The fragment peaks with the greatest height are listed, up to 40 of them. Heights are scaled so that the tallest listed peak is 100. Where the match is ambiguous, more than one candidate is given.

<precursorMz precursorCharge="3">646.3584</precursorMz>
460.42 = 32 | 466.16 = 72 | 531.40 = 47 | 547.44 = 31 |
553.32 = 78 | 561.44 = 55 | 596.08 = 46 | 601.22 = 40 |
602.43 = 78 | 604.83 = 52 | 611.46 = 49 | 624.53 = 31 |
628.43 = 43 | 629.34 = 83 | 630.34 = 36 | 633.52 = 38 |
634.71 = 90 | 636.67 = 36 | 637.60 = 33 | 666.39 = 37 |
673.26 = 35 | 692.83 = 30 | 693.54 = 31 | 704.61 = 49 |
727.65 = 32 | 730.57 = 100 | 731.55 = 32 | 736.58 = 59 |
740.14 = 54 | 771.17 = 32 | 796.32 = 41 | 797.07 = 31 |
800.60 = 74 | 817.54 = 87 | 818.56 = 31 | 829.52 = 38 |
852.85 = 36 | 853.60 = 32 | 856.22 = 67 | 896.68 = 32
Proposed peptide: LLWAPLVDSLYLSSFGR
How sure: probable
Molecular formula: C93H141N21O24 | Theoretical neutral mass: 1936.0458 Da | Bond coverage: 5 of 16 | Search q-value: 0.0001 | Stretches of unproven order: W3-L10, S14-R17
Marked peaks: 466.16 y4; 553.32 y5; 666.39 y6; 829.52 y7; 856.22 y15^2+; 636.67 b11^2+; 692.83 b12^2+; 736.58 b13^2+

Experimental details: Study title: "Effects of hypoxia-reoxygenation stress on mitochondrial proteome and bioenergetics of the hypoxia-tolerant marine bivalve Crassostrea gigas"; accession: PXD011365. This sample is of Magallana gigas origin. The sample: material: gill mitochondria; extract: phosphoprotein-enriched mitochondrial proteins. enzyme=trypsin. Fragment tolerance: 0.5 m/z.